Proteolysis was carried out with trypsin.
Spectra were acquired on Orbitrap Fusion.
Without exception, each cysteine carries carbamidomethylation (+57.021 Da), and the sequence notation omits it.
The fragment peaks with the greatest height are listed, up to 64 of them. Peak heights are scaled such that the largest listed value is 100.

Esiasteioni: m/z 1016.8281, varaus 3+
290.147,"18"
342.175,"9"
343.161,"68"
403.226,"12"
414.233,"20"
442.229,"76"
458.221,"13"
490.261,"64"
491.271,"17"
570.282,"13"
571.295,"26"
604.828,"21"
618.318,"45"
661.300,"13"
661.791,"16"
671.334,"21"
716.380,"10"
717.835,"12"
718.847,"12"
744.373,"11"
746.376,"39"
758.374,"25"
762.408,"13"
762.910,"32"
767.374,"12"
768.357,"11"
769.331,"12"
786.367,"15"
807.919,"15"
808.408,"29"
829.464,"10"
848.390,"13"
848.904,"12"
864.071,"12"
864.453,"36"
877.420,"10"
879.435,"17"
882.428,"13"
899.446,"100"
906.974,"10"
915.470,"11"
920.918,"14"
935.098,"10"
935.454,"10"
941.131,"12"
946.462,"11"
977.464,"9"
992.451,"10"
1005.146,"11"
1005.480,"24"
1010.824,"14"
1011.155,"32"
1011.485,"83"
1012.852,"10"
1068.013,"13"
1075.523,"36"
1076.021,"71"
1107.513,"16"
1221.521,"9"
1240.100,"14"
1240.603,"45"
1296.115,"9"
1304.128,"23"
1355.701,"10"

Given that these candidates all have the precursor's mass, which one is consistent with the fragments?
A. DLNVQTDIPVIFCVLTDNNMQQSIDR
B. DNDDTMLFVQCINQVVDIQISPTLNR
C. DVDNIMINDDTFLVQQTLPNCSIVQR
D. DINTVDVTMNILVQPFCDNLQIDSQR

Best fit: A
Matches among the b and y ions: 21 for A, 0 for B, 0 for C and 3 for D.

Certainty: near certain, 99%
Peak assignments:
y2	290.15
internal NVQ	342.18
b3	343.16
y3	403.23
a4	414.23
b4	442.23
internal QTDI	458.22
y4	490.26
b5	570.28
y5	618.32
y11^2	661.30
b6	671.33
internal PVIFCV	716.38
y12^2	717.84
y6	746.38
y13-H2O^2	758.37
y13^2	767.37
b7-H2O	768.36
b7-NH3	769.33
b7	786.37
y7	877.42
b8-NH3	882.43
b8	899.45
y15^2	920.92
y16^2	977.46
p-H2O^3	1010.82
p-NH3^3	1011.16
p-NH3^3 isotope	1011.49
y18^2	1075.52
y18^2 isotope	1076.02
y21^2	1240.10
y22^2	1304.13
b12	1355.70